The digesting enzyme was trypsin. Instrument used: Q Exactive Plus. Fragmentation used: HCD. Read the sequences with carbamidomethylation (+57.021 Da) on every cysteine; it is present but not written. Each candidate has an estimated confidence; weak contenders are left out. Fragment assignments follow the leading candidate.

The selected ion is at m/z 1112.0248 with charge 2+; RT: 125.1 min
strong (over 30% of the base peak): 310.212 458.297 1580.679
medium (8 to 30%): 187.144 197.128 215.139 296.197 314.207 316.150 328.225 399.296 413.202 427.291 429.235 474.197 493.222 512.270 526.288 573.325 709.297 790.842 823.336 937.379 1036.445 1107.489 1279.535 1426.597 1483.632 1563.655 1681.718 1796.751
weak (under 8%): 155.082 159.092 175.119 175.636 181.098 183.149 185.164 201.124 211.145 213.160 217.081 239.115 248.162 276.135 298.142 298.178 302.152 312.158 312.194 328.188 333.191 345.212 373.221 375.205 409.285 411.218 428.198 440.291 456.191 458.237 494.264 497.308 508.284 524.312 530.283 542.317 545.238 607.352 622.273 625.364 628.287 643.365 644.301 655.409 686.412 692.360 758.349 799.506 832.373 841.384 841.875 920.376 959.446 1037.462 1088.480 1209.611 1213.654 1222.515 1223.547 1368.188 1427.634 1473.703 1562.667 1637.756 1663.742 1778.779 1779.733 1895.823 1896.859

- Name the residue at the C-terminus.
  Lysine, K.

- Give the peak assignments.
  155.082 [int PG] | 159.092 [W immonium] | 185.164 [int IV-CO] | 187.144 [a2] | 197.128 [b2-H2O] | 213.160 [int IV] | 215.139 [b2] | 217.081 [int DT] | 296.197 [int TIV-H2O] | 302.152 [int PGF] | 310.212 [b3-H2O] | 314.207 [int TIV] | 316.150 [int VDT] | 328.188 [int IVD] | 328.225 [b3] | 333.191 [y2] | 399.296 [a4] | 409.285 [b4-H2O] | 413.202 [int VDTP] | 427.291 [b4] | 429.235 [int TIVD] | 474.197 [int PGFGD] | 493.222 [y3] | 524.312 [b5-H2O] | 542.317 [b5] | 545.238 [int PGFGDA] | 622.273 [y4] | 643.365 [b6] | 709.297 [y5] | 790.842 [y14²⁺] | 823.336 [y6] | 937.379 [y7] | 1036.445 [y8] | 1107.489 [y9] | 1222.515 [y10] | 1279.535 [y11] | 1426.597 [y12] | 1483.632 [y13] | 1562.667 [y14-H2O] | 1563.655 [y14-NH3] | 1580.679 [y14] | 1681.718 [y15] | 1779.733 [y16-NH3] | 1796.751 [y16] | 1895.823 [y17]

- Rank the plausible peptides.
  LTIVDTPGFGDAVNNSECWK (confidence 99%)